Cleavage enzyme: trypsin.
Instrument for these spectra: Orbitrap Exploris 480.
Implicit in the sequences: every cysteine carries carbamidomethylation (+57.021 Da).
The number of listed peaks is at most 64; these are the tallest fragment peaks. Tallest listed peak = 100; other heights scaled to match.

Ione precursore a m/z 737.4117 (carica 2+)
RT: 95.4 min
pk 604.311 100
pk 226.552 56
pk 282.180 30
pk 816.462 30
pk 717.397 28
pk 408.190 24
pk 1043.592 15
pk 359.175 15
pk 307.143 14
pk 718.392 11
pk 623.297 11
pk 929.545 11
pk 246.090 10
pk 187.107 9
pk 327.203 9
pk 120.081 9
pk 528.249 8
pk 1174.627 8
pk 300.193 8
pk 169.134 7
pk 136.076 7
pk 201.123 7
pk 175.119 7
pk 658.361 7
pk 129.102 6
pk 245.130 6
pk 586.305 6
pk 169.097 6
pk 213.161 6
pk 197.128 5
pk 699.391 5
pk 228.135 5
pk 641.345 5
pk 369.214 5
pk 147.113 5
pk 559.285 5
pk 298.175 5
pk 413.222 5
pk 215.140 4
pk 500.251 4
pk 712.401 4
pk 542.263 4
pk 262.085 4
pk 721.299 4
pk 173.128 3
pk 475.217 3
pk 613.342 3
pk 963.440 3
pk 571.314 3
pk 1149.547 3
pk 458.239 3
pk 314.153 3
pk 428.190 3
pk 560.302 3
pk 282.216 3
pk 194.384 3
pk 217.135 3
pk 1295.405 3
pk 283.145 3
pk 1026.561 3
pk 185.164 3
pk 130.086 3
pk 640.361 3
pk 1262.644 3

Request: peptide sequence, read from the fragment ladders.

The precursor appears at m/z 737.4117 with charge 2+; its neutral mass is 1472.809 Da.

y series, C-terminal end first, starting from the mass of water plus a proton (19.018):
y1 147.113: +128.095 = K
y2 307.143: +160.030 = C(+57.02)
y3 408.190: +101.047 = T
y5 604.311: +196.121 = a mass that would fit P + V
y6 717.397: +113.086 = L/I
y7 816.462: +99.065 = V
y8 929.545: +113.083 = L/I
y9 1043.592: +114.047 = N
y10 1174.627: +131.035 = M
Remainder from the last y ion to MH+: 299.19 = a gap of unknown composition

With a proton (1.007) as the starting point, the b ladder from the N-terminus reads:
b2 187.107: +186.100 = a mass that would fit S + V
b3 300.193: +113.086 = L/I
b? 658.361: +358.168 = a gap of unknown composition

So far the sequence reads (186.100 Da)LMNLVL(196.121 Da)TCK, with masses in place of the unread parts. L is written for L/I.

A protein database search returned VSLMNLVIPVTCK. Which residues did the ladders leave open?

The gap of 186.100 is VS, calculated 186.100.
The gap of 196.121 is PV, calculated 196.121.
Total: 1472.809 Da calculated, 1472.809 Da from the precursor.

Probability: 0.99
Peak identities: y1-18 = 129.102, y1-17 = 130.086, y1 = 147.113, b2-18 = 169.097, int PV-28 = 169.134, int SL-28 = 173.128, int LV-28 = 185.164, b2 = 187.107, int PV = 197.128, int SL = 201.123, int LV = 213.161, int LM-28 = 217.135, int NL = 228.135, int LM = 245.130, int MN = 246.090, int TC = 262.085, b3-18 = 282.180, int PVT = 298.175, b3 = 300.193, y2 = 307.143, int NLV = 327.203, int LMN = 359.175, y3 = 408.190, b4-18 = 413.222, int MNLV = 458.239, b5-17 = 528.249, y5-18 = 586.305, y5 = 604.311, b6 = 658.361, y6-18 = 699.391, y6 = 717.397, y7 = 816.462, y8 = 929.545, y9-17 = 1026.561, y9 = 1043.592, y10 = 1174.627